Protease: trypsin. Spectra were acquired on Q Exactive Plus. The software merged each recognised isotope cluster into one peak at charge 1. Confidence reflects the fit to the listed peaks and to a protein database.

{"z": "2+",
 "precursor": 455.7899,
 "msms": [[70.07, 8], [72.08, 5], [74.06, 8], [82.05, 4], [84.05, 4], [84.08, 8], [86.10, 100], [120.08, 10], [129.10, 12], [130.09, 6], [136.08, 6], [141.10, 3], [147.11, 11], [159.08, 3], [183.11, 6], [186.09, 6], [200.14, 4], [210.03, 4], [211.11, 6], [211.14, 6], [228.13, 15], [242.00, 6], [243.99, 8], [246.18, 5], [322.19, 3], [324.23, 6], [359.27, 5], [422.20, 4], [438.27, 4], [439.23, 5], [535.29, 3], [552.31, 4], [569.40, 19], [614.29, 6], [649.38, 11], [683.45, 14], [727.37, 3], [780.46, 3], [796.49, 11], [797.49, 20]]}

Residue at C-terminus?
The residue is lysine (K).

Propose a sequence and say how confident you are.
1) INNPLIVK 0.99

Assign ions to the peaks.
70.07 immonium P, 72.08 immonium V, 84.08 immonium K-NH3, 86.10 immonium L/I, 129.10 y1-H2O, 130.09 y1-NH3, 147.11 y1, 200.14 a2, 211.11 b2-NH3, 211.14 internal PL, 228.13 b2, 246.18 y2, 324.23 internal PLI, 359.27 y3, 422.20 b4-NH3, 438.27 internal NPLI, 439.23 b4, 535.29 b5-NH3, 552.31 b5, 569.40 y5, 683.45 y6, 780.46 y7-NH3, 797.49 y7

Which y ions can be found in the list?
y1, y2, y3, y5, y6 and y7.

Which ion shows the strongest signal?
What appears at m/z 86.10 is immonium L/I, namely the immonium ion of leucine or isoleucine.